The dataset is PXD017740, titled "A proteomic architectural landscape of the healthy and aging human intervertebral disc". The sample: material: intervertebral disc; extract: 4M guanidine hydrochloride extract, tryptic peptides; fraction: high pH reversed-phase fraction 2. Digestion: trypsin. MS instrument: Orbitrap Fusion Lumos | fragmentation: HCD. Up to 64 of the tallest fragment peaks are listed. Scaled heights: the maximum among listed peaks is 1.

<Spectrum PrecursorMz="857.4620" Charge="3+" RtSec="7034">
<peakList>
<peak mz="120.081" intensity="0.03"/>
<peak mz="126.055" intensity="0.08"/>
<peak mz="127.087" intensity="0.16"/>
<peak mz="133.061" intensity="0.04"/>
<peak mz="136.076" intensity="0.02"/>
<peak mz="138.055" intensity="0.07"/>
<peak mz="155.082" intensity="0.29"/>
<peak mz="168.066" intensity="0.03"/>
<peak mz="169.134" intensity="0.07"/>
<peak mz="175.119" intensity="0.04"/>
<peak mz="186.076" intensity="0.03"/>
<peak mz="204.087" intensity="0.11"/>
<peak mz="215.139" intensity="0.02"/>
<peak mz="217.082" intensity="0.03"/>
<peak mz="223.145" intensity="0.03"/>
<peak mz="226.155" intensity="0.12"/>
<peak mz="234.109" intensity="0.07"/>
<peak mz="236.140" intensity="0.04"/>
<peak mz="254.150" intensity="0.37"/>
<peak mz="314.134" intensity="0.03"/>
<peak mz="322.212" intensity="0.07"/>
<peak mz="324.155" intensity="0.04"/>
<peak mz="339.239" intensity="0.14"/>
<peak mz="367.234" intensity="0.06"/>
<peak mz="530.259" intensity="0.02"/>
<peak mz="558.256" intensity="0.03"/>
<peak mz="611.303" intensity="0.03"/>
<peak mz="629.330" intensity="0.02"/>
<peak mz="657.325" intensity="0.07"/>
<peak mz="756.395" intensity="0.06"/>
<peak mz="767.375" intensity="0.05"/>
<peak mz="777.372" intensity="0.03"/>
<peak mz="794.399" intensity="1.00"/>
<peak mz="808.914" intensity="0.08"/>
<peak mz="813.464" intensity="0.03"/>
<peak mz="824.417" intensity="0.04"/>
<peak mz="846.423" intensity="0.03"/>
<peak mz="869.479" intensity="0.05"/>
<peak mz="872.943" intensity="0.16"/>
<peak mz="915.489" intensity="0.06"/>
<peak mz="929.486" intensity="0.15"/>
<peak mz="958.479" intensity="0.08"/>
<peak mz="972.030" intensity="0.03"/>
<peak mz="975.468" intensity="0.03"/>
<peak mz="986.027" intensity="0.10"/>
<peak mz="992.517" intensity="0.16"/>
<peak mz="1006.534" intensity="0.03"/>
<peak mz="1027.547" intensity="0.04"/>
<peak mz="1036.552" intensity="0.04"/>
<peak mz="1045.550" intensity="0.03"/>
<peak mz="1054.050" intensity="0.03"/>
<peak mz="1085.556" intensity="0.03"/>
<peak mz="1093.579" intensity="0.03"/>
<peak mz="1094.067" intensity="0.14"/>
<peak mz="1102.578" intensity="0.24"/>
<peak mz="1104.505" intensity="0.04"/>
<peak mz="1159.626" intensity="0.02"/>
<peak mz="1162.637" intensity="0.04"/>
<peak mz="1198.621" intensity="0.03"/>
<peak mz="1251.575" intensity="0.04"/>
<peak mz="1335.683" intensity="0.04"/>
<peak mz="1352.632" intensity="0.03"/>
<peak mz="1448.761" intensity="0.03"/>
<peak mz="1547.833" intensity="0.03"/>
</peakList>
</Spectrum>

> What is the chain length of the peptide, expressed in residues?
It has 23 residues.

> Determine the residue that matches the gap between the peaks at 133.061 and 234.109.
A gap of 101.048 fits threonine (T), residue mass 101.048.

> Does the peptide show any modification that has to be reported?
None.

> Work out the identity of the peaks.
y1 +N 133.061, y2 +T 234.109, y10 1198.621, y11 +H 1335.683, y12 +L 1448.761, y13 +V 1547.833, y18 2+ 1054.050, y19 2+ +P 1102.578, b2 +GP 155.082, b3 +V 254.150, b4 +L 367.234, b15 2+ 813.464, y2-NH3 217.082, y19-H2O 2+ 1093.579, y19-NH3 2+ 1094.067, b3-H2O 236.140, a2 127.087, a3 226.155, a4 339.239, internal PES 314.134, internal PPE 324.155, internal PPESF 558.256, internal PPESFV 657.325, imm(F) 120.081

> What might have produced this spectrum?
GPVLPPESFVVLHRPNQDQILTN (prob. 99%)

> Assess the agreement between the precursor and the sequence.
Against the calculated m/z of 857.4624, the error is -0.4 ppm.

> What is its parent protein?
Procollagen C-endopeptidase enhancer 1 (PCOLCE, Q15113), residues 409 to 431.

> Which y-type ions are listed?
y1, y2, y10, y11, y12, y13, y18 and y19.